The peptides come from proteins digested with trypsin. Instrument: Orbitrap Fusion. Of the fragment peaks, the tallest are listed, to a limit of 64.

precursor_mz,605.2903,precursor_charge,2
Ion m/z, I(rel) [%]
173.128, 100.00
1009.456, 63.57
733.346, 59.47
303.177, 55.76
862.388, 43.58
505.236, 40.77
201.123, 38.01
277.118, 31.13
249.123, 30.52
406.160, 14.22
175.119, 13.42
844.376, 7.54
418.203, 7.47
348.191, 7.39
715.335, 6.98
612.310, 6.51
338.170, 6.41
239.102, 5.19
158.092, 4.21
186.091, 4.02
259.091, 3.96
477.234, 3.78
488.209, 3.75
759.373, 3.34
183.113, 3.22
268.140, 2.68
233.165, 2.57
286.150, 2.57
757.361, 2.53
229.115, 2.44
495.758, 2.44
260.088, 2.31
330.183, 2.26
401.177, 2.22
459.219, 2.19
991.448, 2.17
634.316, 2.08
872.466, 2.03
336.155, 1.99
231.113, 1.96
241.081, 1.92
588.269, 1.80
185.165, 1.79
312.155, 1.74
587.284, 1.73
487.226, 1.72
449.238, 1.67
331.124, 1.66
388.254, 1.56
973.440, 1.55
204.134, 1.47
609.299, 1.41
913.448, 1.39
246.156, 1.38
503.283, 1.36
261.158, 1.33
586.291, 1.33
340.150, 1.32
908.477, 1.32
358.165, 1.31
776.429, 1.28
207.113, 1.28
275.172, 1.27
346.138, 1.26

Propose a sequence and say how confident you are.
{"SIFEEVSDGAR": "near certain"}

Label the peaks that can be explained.
158.092,y1-NH3
173.128,a2
175.119,y1
183.113,b2-H2O
201.123,b2
233.165,int(IF-CO)
241.081,int(EE-H2O)
246.156,y2
249.123,int(FE-CO)
259.091,int(EE)
260.088,int(SDG)
261.158,int(IF)
277.118,int(FE)
286.150,y3-NH3
303.177,y3
330.183,b3-H2O
331.124,int(SDGA)
348.191,b3
401.177,y4-NH3
406.160,int(FEE)
418.203,y4
449.238,a4
459.219,b4-H2O
477.234,b4
487.226,y5-H2O
488.209,y5-NH3
505.236,y5
586.291,y6-H2O
588.269,b5-H2O
715.335,y7-H2O
733.346,y7
844.376,y8-H2O
862.388,y8
991.448,y9-H2O
1009.456,y9

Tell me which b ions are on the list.
b2, b3 and b4.

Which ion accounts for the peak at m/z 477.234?
m/z 477.234 is labelled b4, which refers to the first 4 residues (SIFE), charge 1+.

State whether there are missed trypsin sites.
None present.

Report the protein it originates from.
Heme A synthase (ctaA, Q5LRS1, Ruegeria pomeroyi), residues 6 to 16.